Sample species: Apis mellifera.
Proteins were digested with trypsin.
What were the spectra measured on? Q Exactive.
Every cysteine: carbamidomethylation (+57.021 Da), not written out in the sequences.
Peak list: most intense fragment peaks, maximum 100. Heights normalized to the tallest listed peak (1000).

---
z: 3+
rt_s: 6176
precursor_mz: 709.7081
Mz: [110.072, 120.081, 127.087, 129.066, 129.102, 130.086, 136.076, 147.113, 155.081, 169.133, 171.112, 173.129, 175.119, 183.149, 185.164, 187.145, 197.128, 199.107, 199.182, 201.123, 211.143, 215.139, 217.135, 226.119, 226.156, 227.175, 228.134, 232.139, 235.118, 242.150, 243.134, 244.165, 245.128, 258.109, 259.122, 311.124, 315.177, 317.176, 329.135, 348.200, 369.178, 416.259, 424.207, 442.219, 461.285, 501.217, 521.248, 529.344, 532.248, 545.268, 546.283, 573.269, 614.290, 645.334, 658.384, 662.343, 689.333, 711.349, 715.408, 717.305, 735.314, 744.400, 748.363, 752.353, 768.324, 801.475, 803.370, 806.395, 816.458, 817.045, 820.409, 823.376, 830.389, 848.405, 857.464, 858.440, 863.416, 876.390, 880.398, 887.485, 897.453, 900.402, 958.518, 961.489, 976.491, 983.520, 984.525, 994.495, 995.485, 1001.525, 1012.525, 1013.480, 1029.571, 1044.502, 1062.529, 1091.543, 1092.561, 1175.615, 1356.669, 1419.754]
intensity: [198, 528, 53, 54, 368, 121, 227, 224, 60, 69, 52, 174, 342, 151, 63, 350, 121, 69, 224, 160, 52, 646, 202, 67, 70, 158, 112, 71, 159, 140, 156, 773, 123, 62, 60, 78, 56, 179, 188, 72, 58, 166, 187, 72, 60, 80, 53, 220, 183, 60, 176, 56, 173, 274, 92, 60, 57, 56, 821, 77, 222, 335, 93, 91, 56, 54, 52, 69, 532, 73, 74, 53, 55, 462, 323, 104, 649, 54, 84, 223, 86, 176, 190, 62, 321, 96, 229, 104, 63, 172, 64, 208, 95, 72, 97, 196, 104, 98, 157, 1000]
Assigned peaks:
175.119,y1
416.259,y3
529.344,y4
658.384,y5
715.408,y6
816.458,y7
887.485,y8
1001.525,y9
573.269,b6
900.402,b9
1013.480,b10
983.520,y9-H2O
984.525,y9-NH3
995.485,b10-H2O
129.102,a2
545.268,a6
120.081,immonium F
Top hit: VGDGPFPTELLNATGELLQR
Confidence: confident, 99%
Calculated monoisotopic mass: 2126.1008 Da
Share of listed intensity explained: 25%
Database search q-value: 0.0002
Measured neutral mass: 2126.102 Da
Residues whose order the peaks leave open: V1-F6, P7-E9, L18-Q19